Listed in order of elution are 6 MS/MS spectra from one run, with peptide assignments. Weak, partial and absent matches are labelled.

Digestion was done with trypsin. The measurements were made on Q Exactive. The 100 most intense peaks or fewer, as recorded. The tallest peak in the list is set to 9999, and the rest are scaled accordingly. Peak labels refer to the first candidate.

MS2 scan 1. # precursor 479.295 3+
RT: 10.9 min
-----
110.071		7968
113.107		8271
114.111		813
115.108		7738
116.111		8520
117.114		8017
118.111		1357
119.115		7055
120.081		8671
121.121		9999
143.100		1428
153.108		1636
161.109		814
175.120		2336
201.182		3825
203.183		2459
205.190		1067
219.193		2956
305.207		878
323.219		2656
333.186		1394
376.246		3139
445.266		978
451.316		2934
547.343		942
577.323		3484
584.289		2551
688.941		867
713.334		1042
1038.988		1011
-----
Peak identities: -
ID: unassigned

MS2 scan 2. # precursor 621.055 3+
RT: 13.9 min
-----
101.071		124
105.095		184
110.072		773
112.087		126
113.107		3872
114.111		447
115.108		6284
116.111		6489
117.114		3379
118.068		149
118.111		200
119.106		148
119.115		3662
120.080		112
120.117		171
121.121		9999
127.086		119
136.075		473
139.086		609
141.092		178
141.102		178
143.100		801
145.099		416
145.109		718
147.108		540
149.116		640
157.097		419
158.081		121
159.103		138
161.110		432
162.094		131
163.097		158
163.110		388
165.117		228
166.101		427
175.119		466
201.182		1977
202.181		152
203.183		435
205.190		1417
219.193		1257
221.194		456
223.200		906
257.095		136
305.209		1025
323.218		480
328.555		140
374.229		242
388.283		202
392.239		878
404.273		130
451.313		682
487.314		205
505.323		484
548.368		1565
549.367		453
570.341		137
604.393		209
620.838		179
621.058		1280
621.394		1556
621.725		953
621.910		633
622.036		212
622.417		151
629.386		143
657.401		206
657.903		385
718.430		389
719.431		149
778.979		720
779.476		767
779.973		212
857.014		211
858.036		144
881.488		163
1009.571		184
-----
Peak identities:
113.11	tag reporter
114.11	tag reporter
115.11	tag reporter
116.11	tag reporter
117.11	tag reporter
118.11	tag reporter
119.11	tag reporter
119.12	tag reporter
120.12	tag reporter
121.12	tag reporter
136.08	imm(Y)
305.21	whole tag
392.24	b(1)
451.31	y(1)
487.31	b(2)-18
505.32	b(2)
548.37	y(2)
549.37	y(2) 13C
604.39	b(3)
621.06	precursor^3+
621.39	precursor^3+ 13C
621.73	precursor^3+ 13C2
629.39	y(5)^2+
657.40	b(6)^2+
718.43	b(4)
719.43	b(4) 13C
881.49	b(5)
ID: (itraq8)-SIVNYK(itraq8)PK(itraq8)
Certainty: 0.90

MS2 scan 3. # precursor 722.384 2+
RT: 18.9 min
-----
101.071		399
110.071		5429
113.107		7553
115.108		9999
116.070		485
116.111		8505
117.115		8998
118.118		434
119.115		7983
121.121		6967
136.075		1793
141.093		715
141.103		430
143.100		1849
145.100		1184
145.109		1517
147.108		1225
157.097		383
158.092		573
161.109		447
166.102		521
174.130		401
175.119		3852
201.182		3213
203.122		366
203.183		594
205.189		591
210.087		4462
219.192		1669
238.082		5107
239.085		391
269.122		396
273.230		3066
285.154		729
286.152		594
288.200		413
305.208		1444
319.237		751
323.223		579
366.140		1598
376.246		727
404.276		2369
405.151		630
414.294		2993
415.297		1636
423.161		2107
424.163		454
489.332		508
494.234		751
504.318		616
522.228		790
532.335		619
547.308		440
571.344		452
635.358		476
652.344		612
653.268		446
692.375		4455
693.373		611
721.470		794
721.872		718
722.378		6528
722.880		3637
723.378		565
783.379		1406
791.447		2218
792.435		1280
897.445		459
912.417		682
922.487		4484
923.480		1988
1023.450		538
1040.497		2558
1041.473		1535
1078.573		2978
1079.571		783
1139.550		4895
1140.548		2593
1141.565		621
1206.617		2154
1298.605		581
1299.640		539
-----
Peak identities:
101.07	imm(Q)
113.11	tag reporter
115.11	tag reporter
116.11	tag reporter
117.12	tag reporter
118.12	tag reporter
119.12	tag reporter
121.12	tag reporter
136.08	imm(Y)
158.09	y(1)-17
175.12	y(1)
286.15	y(2)-17
404.28	b(1)
532.34	b(2)
652.34	y(5)
722.38	precursor^2+
722.88	precursor^2+ 13C
723.38	precursor^2+ 13C2
783.38	y(6)
792.44	b(4)
912.42	y(7)
1023.45	y(8)-17
1040.50	y(8)
ID: (itraq8)-VQEMSYVQR
Certainty: 0.65

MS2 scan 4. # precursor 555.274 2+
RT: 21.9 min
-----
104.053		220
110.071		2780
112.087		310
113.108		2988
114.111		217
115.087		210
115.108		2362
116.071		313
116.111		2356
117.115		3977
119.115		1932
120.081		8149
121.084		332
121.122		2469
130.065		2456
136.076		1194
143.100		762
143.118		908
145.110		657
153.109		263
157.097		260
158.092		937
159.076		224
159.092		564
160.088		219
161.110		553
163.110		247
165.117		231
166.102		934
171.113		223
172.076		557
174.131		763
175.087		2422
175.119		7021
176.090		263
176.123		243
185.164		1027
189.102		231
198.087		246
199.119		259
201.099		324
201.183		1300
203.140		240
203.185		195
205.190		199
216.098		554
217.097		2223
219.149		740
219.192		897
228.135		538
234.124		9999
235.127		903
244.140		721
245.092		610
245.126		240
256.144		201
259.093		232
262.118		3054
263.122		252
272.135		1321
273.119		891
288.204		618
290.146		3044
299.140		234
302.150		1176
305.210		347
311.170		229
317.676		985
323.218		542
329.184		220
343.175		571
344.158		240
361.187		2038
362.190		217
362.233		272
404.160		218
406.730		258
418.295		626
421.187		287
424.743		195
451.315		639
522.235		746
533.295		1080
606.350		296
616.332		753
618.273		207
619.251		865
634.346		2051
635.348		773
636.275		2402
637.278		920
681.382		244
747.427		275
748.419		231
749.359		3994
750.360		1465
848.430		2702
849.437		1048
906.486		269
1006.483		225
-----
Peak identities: -
ID: no confident match

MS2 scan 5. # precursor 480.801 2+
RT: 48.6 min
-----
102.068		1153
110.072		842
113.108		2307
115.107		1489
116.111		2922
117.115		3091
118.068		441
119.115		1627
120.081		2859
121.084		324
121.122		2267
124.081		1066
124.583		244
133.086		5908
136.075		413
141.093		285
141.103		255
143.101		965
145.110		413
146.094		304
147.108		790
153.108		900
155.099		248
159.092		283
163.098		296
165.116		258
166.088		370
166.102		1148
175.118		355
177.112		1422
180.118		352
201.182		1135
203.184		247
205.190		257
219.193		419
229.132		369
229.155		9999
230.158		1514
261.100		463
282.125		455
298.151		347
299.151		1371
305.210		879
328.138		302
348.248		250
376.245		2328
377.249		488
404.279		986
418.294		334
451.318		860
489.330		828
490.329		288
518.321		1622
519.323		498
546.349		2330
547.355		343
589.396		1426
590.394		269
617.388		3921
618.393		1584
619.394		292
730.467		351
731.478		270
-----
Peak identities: -
ID: unassigned

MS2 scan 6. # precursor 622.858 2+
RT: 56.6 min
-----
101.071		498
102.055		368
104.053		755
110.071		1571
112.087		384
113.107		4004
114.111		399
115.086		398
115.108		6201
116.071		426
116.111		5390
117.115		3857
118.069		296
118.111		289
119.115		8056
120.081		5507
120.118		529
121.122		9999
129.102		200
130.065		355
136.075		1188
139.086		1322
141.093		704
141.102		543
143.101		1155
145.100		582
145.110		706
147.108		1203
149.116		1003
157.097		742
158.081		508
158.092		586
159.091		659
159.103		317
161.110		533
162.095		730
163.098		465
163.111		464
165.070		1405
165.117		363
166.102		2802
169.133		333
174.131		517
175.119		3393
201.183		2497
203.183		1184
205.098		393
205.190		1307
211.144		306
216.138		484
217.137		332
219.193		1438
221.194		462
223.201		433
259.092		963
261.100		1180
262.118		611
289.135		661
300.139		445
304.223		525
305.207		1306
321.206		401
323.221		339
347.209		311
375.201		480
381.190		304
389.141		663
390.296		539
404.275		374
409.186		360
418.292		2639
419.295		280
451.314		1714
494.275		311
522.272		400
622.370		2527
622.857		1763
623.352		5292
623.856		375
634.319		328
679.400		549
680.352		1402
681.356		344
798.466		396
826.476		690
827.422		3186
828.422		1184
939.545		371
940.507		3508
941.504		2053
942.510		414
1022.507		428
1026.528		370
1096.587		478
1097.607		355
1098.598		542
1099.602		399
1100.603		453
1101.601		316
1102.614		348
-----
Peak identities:
104.05	imm(M)
112.09	imm(R-17)
113.11	tag reporter
114.11	tag reporter
115.11	tag reporter
116.11	tag reporter
117.12	tag reporter
118.11	tag reporter
119.12	tag reporter
120.12	tag reporter
121.12	tag reporter
158.09	y(1)-17
175.12	y(1)
262.12	internal FGG
289.14	y(2)-17
375.20	internal GGFL
390.30	a(1)
409.19	internal FGGF
418.29	b(1)
419.30	b(1) 13C
622.86	precursor^2+
679.40	b(4)
680.35	y(6)
681.36	y(6) 13C
826.48	b(5)
827.42	y(7)
828.42	y(7) 13C
939.55	b(6)
ID: (itraq8)-IFGGFLMR
Certainty: 0.80